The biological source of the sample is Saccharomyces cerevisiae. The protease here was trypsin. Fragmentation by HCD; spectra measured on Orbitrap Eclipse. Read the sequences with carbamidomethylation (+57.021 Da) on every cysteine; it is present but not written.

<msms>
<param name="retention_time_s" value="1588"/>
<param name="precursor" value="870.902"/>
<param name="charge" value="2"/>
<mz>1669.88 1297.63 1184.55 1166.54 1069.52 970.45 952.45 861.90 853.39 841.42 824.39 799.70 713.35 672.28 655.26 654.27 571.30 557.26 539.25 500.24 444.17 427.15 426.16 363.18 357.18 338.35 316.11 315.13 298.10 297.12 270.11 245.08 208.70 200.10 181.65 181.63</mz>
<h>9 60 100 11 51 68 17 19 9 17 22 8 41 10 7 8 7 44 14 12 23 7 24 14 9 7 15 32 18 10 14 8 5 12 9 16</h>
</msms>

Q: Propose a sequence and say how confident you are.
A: EDAQLDVEQGVGHTDK
Match confidence: 0.99

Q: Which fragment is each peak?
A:
200.10	int(AQ)
245.08	b2
298.10	b3-H2O
315.13	int(DAQ)
316.11	b3
357.18	int(QLD)
363.18	y3
426.16	b4-H2O
427.15	b4-NH3
444.17	b4
500.24	y4
539.25	b5-H2O
654.27	b6-H2O
655.26	b6-NH3
672.28	b6
713.35	y7
824.39	y8-NH3
841.42	y8
861.90	prec-H2O^2
952.45	y9-H2O
970.45	y9
1069.52	y10
1166.54	b11-H2O
1184.55	b11
1297.63	y12